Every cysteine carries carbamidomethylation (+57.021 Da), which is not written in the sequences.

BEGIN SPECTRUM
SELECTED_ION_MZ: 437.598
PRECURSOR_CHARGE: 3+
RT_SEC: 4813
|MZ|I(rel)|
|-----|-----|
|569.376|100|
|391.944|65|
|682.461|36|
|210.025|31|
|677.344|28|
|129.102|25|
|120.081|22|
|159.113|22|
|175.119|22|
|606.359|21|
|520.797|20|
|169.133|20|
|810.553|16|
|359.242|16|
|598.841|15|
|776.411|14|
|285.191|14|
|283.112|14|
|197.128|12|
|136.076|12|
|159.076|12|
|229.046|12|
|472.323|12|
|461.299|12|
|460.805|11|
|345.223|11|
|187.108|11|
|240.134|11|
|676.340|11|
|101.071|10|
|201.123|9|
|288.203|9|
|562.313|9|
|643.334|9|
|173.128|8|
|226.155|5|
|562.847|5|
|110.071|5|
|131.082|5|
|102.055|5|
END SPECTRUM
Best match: VSADQKLPLALR
Est. probability: 0.99
PTMs: none; Formula: C58H103N17O17; Share of listed intensity explained: 47%; Bond coverage: 9 of 11; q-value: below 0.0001; Source protein: Tetratricopeptide repeat protein (PA4469, Q9HVV0); Protein positions: 85-96; Protein's organism: Pseudomonas aeruginosa
Peak assignments: 101.07 is immonium Q | 131.08 is int SA-CO | 159.08 is int SA | 159.11 is a2 | 175.12 is y1 | 187.11 is b2 | 240.13 is b3-H2O | 285.19 is y5++ | 288.20 is y2 | 359.24 is y3 | 461.30 is y8-NH3++ | 472.32 is y4 | 562.85 is y10++ | 569.38 is y5 | 606.36 is y11++ | 682.46 is y6 | 810.55 is y7

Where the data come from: The material is from Pseudomonas aeruginosa PAO1. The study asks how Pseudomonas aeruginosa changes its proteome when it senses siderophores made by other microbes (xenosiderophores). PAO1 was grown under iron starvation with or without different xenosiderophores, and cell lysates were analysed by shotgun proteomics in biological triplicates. Experimental condition: strain: PAO1; material: cell lysate; medium: iron-starvation medium. The proteins underwent trypsin digestion. Data acquired on Q Exactive.